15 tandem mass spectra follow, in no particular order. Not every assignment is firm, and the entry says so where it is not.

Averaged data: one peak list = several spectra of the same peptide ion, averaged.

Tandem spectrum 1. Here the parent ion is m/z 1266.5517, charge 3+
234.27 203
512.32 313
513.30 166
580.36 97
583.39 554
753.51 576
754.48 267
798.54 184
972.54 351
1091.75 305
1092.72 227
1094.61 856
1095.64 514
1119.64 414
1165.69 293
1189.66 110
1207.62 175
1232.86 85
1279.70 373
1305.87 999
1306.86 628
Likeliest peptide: RNEVTSDGLFSVGEMEC(+57.02)MGC(+57.02)C(+57.02)VNAPMIAVADYSK
Confidence in the match: very likely
Close rivals: nothing close
Bond coverage: 10 of 33
Assigned peaks:
234.27,y2
512.32,y4
583.39,y5
753.51,y7
754.48,y7 13C
972.54,b9
1094.61,y10
1095.64,y10 13C
1119.64,b10
1165.69,y11
1189.66,b11-NH3
1279.70,y12
1305.87,b12
1306.86,b12 13C

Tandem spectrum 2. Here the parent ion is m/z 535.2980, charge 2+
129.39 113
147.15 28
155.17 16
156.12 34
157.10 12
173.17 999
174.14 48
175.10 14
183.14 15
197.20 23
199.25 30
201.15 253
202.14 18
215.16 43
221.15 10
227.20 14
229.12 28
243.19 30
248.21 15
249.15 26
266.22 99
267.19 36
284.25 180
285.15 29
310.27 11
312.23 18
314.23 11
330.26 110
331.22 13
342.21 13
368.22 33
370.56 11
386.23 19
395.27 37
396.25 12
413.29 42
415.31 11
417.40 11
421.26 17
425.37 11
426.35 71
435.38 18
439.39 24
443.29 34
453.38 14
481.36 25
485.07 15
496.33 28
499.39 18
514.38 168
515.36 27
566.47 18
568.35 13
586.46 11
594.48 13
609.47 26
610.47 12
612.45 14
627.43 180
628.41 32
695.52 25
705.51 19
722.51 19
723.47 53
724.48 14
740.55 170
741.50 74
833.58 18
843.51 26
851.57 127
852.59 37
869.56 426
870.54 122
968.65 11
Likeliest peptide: TVELITEHK
Confidence in the match: near certain
Close rivals: nothing close
Bond coverage: 7 of 8
Assigned peaks:
147.15,y1
173.17,a2
201.15,b2
266.22,y2-H2O
284.25,y2
330.26,b3
395.27,y3-H2O
413.29,y3
443.29,b4
496.33,y4-H2O
514.38,y4
515.36,y4 13C
609.47,y5-H2O
627.43,y5
628.41,y5 13C
723.47,y6-NH3
724.48,y6-NH3 13C
740.55,y6
741.50,y6 13C
851.57,y7-H2O
869.56,y7
870.54,y7 13C

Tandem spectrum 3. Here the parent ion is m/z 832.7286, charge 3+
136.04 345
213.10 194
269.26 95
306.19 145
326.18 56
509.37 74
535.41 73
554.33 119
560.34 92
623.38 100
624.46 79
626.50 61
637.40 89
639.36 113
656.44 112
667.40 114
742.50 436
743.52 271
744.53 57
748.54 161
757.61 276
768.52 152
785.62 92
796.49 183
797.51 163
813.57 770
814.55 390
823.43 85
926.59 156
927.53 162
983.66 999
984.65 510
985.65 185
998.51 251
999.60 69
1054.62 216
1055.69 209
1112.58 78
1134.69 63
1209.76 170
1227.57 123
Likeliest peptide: TEEEAVHMANDTNAGLAAYIFTK
Confidence in the match: near certain
Close rivals: nothing close
Bond coverage: 10 of 22
Assigned peaks:
136.04,Imm-Y
213.10,b2-H2O
560.34,b5
626.50,y12-H2O 2+
742.50,y6
743.52,y6 13C
748.54,b14-H2O 2+
757.61,b14 2+
768.52,a7
785.62,y15 2+
796.49,b7 or y7-NH3
813.57,y7
814.55,y7 13C
926.59,y8
927.53,b8
983.66,y9
984.65,y9 13C
998.51,b9
999.60,b9 13C
1054.62,y10
1112.58,b10
1227.57,b11

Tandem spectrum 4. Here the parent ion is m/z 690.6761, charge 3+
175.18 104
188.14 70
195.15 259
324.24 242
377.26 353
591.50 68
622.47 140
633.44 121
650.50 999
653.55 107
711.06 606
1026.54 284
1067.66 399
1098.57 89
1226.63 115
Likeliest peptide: TLHGLQPPEASSNTLFN(+0.98)DK
Confidence in the match: toss-up
Close rivals: TLHGLQPPEASSN(+0.98)TLFNDK (long shot)
The doubt is over which residue is modified.
Assigned peaks under the best match:
324.24,a3
377.26,y3
622.47,a6
633.44,b6-NH3
650.50,b6
653.55,y12-H2O 2+
711.06,y13 2+
1026.54,y9
1226.63,y11

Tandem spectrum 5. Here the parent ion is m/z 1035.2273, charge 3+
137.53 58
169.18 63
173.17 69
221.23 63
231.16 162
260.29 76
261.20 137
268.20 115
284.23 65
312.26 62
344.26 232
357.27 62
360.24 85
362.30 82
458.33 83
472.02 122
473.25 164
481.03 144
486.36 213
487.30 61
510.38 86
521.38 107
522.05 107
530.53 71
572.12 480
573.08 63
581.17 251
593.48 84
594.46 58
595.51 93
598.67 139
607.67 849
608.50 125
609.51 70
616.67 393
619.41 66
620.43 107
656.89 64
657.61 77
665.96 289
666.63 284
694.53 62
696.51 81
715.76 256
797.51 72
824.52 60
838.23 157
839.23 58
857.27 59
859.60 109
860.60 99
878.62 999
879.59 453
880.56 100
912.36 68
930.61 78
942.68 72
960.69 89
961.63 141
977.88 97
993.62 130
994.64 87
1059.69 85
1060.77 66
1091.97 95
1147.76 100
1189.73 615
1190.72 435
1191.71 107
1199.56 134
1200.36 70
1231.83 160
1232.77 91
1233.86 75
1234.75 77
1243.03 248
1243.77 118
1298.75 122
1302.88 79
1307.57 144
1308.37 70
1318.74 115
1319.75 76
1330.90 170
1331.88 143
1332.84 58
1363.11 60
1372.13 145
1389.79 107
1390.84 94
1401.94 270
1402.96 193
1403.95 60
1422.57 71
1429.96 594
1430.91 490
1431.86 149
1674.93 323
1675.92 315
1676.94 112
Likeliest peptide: RLPVGPPAATVTAVVPSTAEPVDPSTGFEIK
Confidence in the match: near certain
Close rivals: nothing close
Bond coverage: 16 of 30
Assigned peaks:
260.29,y2
481.03,b10 2+
530.53,b11 2+
581.17,b12 2+
593.48,y5
595.51,y11 2+
616.67,b13 2+
620.43,b6
665.96,b14 2+
694.53,y6
715.76,b15 2+
838.23,y16 2+
859.60,b9
878.62,y8
879.59,y8 13C
942.68,b10-H2O
960.69,b10
993.62,y9
994.64,y9 13C
1059.69,b11
1060.77,b11 13C
1189.73,y11
1190.72,y11 13C
1231.83,b13
1232.77,b13 13C
1243.03,y25 2+
1302.88,a14
1318.74,y12
1330.90,b14
1331.88,b14 13C
1389.79,y13
1390.84,y13 13C
1429.96,b15
1430.91,b15 13C
1674.93,y16
1675.92,y16 13C

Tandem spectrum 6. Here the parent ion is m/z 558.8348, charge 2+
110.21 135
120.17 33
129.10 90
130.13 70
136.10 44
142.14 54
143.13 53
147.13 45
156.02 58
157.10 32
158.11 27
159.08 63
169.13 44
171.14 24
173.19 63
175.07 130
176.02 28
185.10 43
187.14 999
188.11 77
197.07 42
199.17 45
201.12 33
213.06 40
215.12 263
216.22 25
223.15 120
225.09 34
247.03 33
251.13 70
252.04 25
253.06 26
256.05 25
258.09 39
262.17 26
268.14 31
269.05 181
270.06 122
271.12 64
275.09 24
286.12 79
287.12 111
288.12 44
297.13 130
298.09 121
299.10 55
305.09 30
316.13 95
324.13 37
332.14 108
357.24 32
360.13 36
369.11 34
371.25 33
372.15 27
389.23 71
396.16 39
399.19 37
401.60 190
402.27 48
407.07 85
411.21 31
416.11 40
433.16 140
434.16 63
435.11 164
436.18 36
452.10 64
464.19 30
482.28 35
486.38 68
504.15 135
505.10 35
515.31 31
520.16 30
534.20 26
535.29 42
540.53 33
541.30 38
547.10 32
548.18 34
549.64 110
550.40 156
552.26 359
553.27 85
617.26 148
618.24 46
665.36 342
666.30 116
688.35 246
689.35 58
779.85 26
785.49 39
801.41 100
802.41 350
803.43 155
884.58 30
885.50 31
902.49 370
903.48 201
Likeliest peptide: TITLALATGQK
Confidence in the match: near certain
Close rivals: nothing close
Bond coverage: 9 of 10
Assigned peaks:
129.10,y1-H2O
147.13,y1
187.14,a2
197.07,b2-H2O
215.12,b2
258.09,y2-NH3
275.09,y2
316.13,b3
332.14,y3
411.21,b4-H2O
433.16,y4
482.28,b5-H2O
504.15,y5
505.10,y5 13C
549.64,parent-H2O 2+
617.26,y6
618.24,y6 13C
688.35,y7
689.35,y7 13C
785.49,b8
801.41,y8
902.49,y9
903.48,y9 13C

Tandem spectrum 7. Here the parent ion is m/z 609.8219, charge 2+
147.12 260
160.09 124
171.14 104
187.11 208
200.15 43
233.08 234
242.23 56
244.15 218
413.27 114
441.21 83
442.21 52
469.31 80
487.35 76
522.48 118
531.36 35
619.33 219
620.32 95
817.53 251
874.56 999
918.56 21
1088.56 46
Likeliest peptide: TGWGLEISDLK
Confidence in the match: very likely
Close rivals: nothing close
Bond coverage: 3 of 10
Assigned peaks:
147.12,y1
242.23,y2-H2O
487.35,a5
817.53,y7
874.56,y8

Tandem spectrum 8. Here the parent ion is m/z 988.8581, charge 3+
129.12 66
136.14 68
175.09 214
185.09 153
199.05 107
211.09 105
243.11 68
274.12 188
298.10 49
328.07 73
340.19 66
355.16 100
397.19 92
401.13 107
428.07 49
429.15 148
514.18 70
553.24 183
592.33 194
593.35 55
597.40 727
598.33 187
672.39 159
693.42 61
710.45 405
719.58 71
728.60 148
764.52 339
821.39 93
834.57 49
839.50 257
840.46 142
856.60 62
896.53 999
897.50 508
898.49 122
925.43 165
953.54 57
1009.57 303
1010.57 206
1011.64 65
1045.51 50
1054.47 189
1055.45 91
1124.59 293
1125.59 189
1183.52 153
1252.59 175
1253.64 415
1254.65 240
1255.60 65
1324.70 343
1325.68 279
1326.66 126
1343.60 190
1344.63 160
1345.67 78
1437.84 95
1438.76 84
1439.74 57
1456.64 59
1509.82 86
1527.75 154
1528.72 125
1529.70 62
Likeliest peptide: TPPSGIGTTLEEC(+57.02)LAIAEDIGELPLIVR
Confidence in the match: near certain
Close rivals: nothing close
Bond coverage: 18 of 27
Assigned peaks:
175.09,y1
199.05,b2
274.12,y2
355.16,a4
553.24,b6
592.33,b7-H2O or b12 2+
597.40,y5
598.33,y5 13C
672.39,b13 2+
710.45,y6
764.52,b15 2+
821.39,b16 2+ or y7-H2O
839.50,y7
840.46,y7 13C
856.60,b17 2+
896.53,y8
897.50,y8 13C
925.43,b10
1009.57,y9
1010.57,y9 13C
1054.47,b11
1055.45,b11 13C
1124.59,y10
1125.59,y10 13C
1183.52,b12
1253.64,y11
1254.65,y11 13C
1324.70,y12
1325.68,y12 13C
1343.60,b13
1344.63,b13 13C
1437.84,y13
1438.76,y13 13C
1456.64,b14
1527.75,b15
1528.72,b15 13C

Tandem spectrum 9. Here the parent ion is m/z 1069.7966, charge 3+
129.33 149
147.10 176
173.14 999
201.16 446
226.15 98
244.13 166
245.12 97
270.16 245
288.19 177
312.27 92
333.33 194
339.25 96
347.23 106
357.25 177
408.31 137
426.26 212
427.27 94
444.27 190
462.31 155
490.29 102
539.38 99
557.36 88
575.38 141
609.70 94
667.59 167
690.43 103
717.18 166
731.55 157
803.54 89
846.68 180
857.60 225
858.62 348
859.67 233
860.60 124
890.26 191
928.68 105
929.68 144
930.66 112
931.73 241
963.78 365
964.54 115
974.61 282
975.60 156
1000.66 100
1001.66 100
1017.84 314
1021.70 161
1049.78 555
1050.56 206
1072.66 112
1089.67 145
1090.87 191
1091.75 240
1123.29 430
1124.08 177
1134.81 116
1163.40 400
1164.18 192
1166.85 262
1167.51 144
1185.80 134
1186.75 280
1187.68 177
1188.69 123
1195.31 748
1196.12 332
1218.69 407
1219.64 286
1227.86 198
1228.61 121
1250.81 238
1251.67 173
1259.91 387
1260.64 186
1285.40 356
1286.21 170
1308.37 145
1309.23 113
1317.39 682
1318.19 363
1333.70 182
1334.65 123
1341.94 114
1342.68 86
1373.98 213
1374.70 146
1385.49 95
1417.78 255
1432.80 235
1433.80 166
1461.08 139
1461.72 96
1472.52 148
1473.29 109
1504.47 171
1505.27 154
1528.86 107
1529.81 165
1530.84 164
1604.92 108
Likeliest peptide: SLSSSLDEGSFGDM(+15.99)SSGDVDEDNERIESVK
Confidence in the match: near certain
Close rivals: nothing close
Bond coverage: 21 of 29
Assigned peaks:
147.10,y1
173.14,a2
201.16,b2
288.19,b3
333.33,y3
347.23,a4
357.25,b4-H2O
444.27,b5-H2O or y4-H2O
462.31,y4 or b5
557.36,b6-H2O or y5-H2O
575.38,y5 or b6
667.59,y11 2+
690.43,b7
731.55,y6
846.68,y15 2+
860.60,y7
890.26,y16 2+
963.78,y17 2+
974.61,y8
975.60,y8 13C
1049.78,y19 2+
1072.66,y9-NH3
1089.67,y9
1123.29,y20 2+
1166.85,y21 2+
1167.51,b12
1195.31,y22 2+
1218.69,y10
1219.64,y10 13C
1259.91,y23 2+
1317.39,y24 2+ or b25 2+
1333.70,y11
1334.65,y11 13C
1373.98,y25 2+ or b26 2+
1432.80,y12
1433.80,y12 13C
1504.47,y28 2+
1529.81,y13-H2O
1530.84,y13-H2O 13C
1604.92,y14

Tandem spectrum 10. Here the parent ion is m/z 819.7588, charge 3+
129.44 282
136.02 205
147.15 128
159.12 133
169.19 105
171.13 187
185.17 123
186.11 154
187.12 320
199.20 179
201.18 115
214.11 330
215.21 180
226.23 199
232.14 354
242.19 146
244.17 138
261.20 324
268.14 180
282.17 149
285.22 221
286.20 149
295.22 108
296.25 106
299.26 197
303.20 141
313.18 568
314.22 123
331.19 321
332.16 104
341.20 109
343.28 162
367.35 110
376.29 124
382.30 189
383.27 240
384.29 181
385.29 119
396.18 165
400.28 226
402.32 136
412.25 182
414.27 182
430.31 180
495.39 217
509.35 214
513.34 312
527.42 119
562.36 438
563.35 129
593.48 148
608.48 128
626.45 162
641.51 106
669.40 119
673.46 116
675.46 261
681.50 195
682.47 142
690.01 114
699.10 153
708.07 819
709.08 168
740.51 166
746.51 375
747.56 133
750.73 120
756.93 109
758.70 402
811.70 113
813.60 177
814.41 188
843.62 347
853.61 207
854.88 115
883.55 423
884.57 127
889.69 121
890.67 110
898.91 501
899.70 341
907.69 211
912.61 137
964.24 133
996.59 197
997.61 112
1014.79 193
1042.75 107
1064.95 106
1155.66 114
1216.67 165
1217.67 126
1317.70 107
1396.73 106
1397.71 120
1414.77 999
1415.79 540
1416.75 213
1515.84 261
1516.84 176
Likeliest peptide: SGSVVTIQGLTPTGYLHAIGEDNK
Confidence in the match: near certain
Close rivals: nothing close
Bond coverage: 18 of 23
Assigned peaks:
136.02,Imm-Y
147.15,y1
214.11,b3-H2O
232.14,b3
244.17,y2-NH3
261.20,y2
313.18,b4-H2O
331.19,b4
376.29,y3
402.32,a5
430.31,b5
513.34,b6-H2O
562.36,y5
563.35,y5 13C
626.45,b7-H2O
675.46,y6
708.07,y13 2+
746.51,y7
747.56,y7 13C
758.70,y14 2+
843.62,y16 2+
883.55,y8
884.57,y8 13C
907.69,y17 2+
964.24,y18 2+
996.59,y9
997.61,y9 13C
1014.79,y19 2+
1216.67,y11
1217.67,y11 13C
1317.70,y12
1397.71,y13-NH3
1414.77,y13
1415.79,y13 13C
1515.84,y14
1516.84,y14 13C

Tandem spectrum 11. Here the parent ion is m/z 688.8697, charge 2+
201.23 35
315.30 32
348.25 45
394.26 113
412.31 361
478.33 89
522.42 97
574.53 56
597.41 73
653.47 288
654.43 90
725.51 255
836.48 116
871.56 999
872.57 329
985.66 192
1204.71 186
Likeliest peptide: TAGYLFAIQHGAK
Confidence in the match: very likely
Close rivals: nothing close
Bond coverage: 5 of 12
Assigned peaks:
201.23,y2-NH3
394.26,y4-H2O
412.31,y4
478.33,a5
522.42,y5-H2O
574.53,y10 2+
653.47,y6
654.43,y6 13C
871.56,y8
872.57,y8 13C
1204.71,y11

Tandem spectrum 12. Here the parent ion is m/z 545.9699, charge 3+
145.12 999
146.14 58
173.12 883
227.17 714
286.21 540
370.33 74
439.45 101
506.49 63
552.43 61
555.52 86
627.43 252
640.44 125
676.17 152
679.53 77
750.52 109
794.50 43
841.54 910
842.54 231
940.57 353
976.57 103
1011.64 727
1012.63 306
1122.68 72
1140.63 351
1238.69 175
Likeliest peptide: TAIIPEAVTLEHVDK
Confidence in the match: near certain
Close rivals: nothing close
Bond coverage: 7 of 14
Assigned peaks:
145.12,a2
173.12,b2
286.21,b3
506.49,y9 2+
627.43,y5
676.17,y12 2+
841.54,y7
842.54,y7 13C
940.57,y8
1011.64,y9
1012.63,y9 13C
1122.68,y10-H2O
1140.63,y10

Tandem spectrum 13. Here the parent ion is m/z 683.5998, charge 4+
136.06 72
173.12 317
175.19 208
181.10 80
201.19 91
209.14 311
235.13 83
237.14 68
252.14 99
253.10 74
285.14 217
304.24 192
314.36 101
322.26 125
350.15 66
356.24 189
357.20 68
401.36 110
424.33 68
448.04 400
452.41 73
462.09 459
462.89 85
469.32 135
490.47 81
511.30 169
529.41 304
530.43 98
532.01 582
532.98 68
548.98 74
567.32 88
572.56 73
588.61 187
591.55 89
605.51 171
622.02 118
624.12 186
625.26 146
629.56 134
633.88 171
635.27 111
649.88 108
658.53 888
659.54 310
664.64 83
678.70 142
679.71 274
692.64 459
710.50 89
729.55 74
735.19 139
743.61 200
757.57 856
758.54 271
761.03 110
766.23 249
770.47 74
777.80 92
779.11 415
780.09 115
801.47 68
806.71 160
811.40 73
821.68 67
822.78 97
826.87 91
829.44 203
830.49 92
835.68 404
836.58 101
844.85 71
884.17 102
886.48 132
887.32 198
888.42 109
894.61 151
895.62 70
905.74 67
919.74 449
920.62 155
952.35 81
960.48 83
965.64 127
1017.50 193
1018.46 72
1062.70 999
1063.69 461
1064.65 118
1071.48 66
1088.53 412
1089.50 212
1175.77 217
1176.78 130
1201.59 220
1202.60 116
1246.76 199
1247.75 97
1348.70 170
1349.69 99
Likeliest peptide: SLNHDDFMGALFHALPAHVEQLLR
Confidence in the match: near certain
Close rivals: nothing close
Bond coverage: 19 of 23
Assigned peaks:
173.12,a2
175.19,y1
201.19,b2
401.36,y3
424.33,a4
448.04,y7 2+
452.41,b4
462.09,y12 3+
529.41,y4
530.43,y4 13C
532.01,y9 2+
548.98,y14 3+
567.32,b5
572.56,y15 3+
588.61,y10 2+
624.12,y11 2+
658.53,y5
659.54,y5 13C
692.64,y12 2+
743.61,b13 2+
757.57,y6
758.54,y6 13C
766.23,y13 2+
779.11,b14 2+
801.47,a7
811.40,b7-H2O
822.78,y14 2+
829.44,b7
830.49,b7 13C
835.68,b15 2+
884.17,b16 2+
886.48,y16 2+
894.61,y7
895.62,y7 13C
919.74,b17 2+
952.35,y17 2+
960.48,b8
965.64,y8
1017.50,b9
1018.46,b9 13C
1062.70,y9
1063.69,y9 13C
1071.48,b10-NH3
1088.53,b10
1089.50,b10 13C
1175.77,y10
1176.78,y10 13C
1201.59,b11
1202.60,b11 13C
1246.76,y11
1247.75,y11 13C
1348.70,b12
1349.69,b12 13C

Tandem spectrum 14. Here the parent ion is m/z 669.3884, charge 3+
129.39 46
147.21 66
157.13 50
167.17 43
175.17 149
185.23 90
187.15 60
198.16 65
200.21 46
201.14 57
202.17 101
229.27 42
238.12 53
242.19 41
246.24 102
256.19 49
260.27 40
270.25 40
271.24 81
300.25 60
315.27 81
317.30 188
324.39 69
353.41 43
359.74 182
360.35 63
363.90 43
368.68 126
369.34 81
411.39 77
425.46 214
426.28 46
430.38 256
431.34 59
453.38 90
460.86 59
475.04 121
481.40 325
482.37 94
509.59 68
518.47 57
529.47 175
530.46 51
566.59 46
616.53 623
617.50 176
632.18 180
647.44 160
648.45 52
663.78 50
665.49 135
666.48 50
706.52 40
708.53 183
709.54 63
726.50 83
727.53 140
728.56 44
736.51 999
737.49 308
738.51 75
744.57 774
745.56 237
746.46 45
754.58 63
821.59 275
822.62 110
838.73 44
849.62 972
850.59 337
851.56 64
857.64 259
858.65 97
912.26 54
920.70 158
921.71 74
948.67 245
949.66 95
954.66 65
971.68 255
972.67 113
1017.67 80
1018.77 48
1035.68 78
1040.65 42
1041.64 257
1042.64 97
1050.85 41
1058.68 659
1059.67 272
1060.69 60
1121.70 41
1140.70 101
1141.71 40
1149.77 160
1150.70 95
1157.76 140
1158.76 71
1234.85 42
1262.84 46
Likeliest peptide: RNPLPSALVSNLQSVLAAR
Confidence in the match: near certain
Close rivals: nothing close
Bond coverage: 15 of 18
Assigned peaks:
175.17,y1
229.27,y2-NH3
246.24,y2
271.24,b2
300.25,y3-NH3
317.30,y3
425.46,b8 2+
430.38,y4
431.34,y4 13C
453.38,a4
475.04,b9 2+
481.40,b4
482.37,b4 13C
518.47,b10 2+
529.47,y5
530.46,y5 13C
616.53,y6
617.50,y6 13C
632.18,b12 2+
647.44,b6-H2O
665.49,b6
666.48,b6 13C
708.53,a7
726.50,y7-H2O
727.53,y7-NH3
728.56,y7-NH3 13C
736.51,b7
737.49,b7 13C
744.57,y7
745.56,y7 13C
821.59,a8
849.62,b8
850.59,b8 13C
857.64,y8
858.65,y8 13C
948.67,b9
949.66,b9 13C
954.66,y9-NH3
971.68,y9
972.67,y9 13C
1017.67,b10-H2O
1018.77,b10-H2O 13C
1035.68,b10
1040.65,y10-H2O
1041.64,y10-NH3
1042.64,y10-NH3 13C
1058.68,y10
1059.67,y10 13C
1140.70,y11-NH3
1141.71,y11-NH3 13C
1149.77,b11
1150.70,b11 13C
1157.76,y11
1158.76,y11 13C
1262.84,b12

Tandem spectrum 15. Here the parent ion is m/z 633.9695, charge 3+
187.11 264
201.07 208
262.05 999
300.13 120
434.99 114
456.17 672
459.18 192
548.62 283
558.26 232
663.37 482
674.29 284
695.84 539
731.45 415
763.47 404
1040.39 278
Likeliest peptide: RPSDM(+15.99)HPM(+15.99)EIVEAIDK
Confidence in the match: very likely
Close rivals: nothing close
Bond coverage: 6 of 15
Assigned peaks:
262.05,y2
456.17,b4
459.18,y8 2+
548.62,b9-NH3 2+ or b9-H2O 2+
558.26,y5-NH3
663.37,b11 2+
674.29,y6
763.47,b13 2+

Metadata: The analysed material came from Zea mays. The method of fragmentation was HCD. Fragment masses are of low resolution, good to about 0.5 m/z.